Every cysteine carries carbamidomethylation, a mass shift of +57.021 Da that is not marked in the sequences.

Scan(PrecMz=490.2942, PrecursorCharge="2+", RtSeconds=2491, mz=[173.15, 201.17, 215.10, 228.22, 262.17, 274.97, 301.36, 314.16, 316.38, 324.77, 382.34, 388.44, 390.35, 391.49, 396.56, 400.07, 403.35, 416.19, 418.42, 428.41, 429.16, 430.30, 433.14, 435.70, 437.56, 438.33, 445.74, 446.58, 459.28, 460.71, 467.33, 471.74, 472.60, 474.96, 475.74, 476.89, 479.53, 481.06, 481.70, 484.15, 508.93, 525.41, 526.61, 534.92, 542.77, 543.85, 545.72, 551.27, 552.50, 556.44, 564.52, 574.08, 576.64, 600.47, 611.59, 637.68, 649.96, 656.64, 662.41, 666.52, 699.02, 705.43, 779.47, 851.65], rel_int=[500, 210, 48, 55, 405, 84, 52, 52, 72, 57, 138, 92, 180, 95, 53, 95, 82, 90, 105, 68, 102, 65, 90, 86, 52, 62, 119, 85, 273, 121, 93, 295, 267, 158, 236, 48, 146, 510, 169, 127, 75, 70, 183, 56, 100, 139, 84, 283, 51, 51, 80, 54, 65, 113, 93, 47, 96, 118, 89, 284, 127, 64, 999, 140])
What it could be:
* SLLDYLKK: 98%
Precursor mass error: -1.2 ppm | Intensity explained: 36% | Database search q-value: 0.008 | Measured neutral mass: 978.574 Da | Residues the ladder does not order: S1-L2
What each peak is:
a2	173.15
b2	201.17
b3	314.16
y3	388.44
y6²⁺	390.35
b4	429.16
precursor-H2O²⁺	481.06
y4	551.27
y5	666.52
b6	705.43
y6	779.47

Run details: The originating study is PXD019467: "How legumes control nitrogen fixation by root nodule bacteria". Species sampled: Rhizobium johnstonii 3841. Experimental condition: strain: 3841; material: bacterial cells (nodule bacteroids mixed with free-living cells); mix: unlabelled pea nodule bacteroids vs 15N-labelled free-living cells (AMS with succinate). Proteolysis was carried out with trypsin. Recorded with CID fragmentation (instrument: LTQ Orbitrap). Fragments were measured at unit resolution, so match them within 0.5 m/z.